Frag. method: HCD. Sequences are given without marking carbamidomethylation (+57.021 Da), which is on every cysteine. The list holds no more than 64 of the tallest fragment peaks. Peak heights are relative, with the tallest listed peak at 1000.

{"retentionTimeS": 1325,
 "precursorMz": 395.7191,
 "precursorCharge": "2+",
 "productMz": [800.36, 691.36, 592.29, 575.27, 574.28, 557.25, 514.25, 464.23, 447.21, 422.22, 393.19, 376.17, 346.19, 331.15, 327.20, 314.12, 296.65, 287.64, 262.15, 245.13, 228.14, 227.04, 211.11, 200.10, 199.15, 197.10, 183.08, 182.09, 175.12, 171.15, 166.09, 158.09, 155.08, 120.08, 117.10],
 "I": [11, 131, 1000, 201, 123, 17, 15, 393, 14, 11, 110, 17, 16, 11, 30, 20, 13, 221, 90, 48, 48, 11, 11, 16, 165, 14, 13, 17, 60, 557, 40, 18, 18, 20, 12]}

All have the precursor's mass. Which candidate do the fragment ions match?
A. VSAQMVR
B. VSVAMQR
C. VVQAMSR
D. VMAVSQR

C = VVQAMSR. Matched b and y ion counts: 3 for A, 3 for B, 10 for C and 3 for D.

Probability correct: 99%
Peak identities: 175.12 is y1+; 262.15 is y2+; 393.19 is y3+; 464.23 is y4+; 592.29 is y5+; 296.65 is y5++; 691.36 is y6+; 346.19 is y6++; 199.15 is b2+; 327.20 is b3+; 158.09 is y1-NH3+; 245.13 is y2-NH3+; 376.17 is y3-NH3+; 447.21 is y4-NH3+; 574.28 is y5-H2O+; 575.27 is y5-NH3+; 287.64 is y5-H2O++; 171.15 is a2+; 200.10 is int QA; 228.14 is int VQ; 331.15 is int QAM